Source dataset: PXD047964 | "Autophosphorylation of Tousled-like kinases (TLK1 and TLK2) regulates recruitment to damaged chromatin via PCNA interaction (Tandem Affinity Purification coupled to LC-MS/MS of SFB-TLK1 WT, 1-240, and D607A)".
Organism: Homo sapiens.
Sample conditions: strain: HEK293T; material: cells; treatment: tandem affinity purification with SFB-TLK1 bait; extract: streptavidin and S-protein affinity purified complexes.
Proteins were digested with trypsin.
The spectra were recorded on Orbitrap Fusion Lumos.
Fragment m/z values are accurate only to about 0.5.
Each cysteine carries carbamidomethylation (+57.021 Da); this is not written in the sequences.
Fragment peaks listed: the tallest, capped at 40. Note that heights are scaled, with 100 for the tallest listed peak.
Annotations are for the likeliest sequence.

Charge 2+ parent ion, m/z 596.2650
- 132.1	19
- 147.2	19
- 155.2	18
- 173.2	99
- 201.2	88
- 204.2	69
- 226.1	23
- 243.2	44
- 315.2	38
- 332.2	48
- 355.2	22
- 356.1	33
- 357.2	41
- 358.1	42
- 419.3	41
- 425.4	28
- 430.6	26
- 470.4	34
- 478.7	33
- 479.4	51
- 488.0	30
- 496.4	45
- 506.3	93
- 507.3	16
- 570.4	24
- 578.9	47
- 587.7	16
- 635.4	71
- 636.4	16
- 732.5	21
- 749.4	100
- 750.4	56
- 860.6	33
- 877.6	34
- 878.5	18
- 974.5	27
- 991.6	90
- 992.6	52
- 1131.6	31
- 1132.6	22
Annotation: 147.2 (y1), 173.2 (a2), 201.2 (b2), 204.2 (y2), 315.2 (b3), 332.2 (y3), 419.3 (y4), 425.4 (b4-H2O), 496.4 (y9 2+), 506.3 (y5), 507.3 (y5 iso1), 635.4 (y6), 636.4 (y6 iso1), 732.5 (y7-NH3), 749.4 (y7), 750.4 (y7 iso1), 877.6 (y8), 878.5 (y8 iso1), 974.5 (y9-NH3), 991.6 (y9), 992.6 (y9 iso1)
Candidate peptides:
1. AENQNESSQGK (prob. 0.99)
Mods: none; Error: -0.8 ppm; Matched intensity: 64%; Bonds covered: 9 of 10; Organism: Homo sapiens